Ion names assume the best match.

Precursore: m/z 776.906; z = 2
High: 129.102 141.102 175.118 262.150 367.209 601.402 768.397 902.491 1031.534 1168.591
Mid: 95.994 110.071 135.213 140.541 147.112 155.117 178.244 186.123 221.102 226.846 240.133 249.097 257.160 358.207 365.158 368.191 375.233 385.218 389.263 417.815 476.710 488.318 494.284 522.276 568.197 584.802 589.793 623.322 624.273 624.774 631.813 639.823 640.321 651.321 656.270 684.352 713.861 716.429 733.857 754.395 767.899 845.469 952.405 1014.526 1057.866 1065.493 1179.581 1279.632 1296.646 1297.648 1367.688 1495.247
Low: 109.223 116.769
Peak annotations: y1 +R = 175.12; y2 +S = 262.15; y3 +I = 375.23; y4 +I = 488.32; y5 +I = 601.40; y6 +D = 716.43; y7 +E = 845.47; y8 +G = 902.49; y9 +E = 1031.53; y10 +H = 1168.59; y10++ = 584.80; y11 +Q = 1296.65; y12 +A = 1367.69; y12++ = 684.35; b1 +(+57.02)-K = 186.12; b2 +A = 257.16; b3 +Q = 385.22; b4 +H = 522.28; b5 +E = 651.32; b8 +GED = 952.41; b8++ = 476.71; b9 +I = 1065.49; b10++ +I = 589.79; y3-NH3 = 358.21; y11-NH3 = 1279.63; y11-H2O++ = 639.82; y11-NH3++ = 640.32; b2-NH3 = 240.13; b3-H2O = 367.21; b3-NH3 = 368.19; a4 = 494.28; a5 = 623.32; p-H2O++ = 767.90; p-NH3++ = 768.40; imm H = 110.07; y11 M+1 = 1297.65
Plausible peptides:
#1 (+57.02)-KAQHEGEDIIISR (prob. 60%)
#2 K(+57.02)AQHEGEDIIISR (prob. 25%)
The peaks do not settle the modification site.
Protein match: Aminomethyltransferase (gcvT, A0A246ET92) | Taxon: Prevotella intermedia | Measured neutral mass: 1551.797 Da

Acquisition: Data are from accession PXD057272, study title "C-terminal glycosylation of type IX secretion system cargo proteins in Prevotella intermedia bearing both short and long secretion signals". Sample species: Prevotella intermedia ATCC 25611 = DSM 20706. Recorded for this sample: strain: ATCC 25611; medium: brain-heart infusion and tryptic soy broth with hemin, vitamin K and cysteine; time: 24 h growth. The digestion used trypsin. Spectrometer: Orbitrap Fusion Lumos.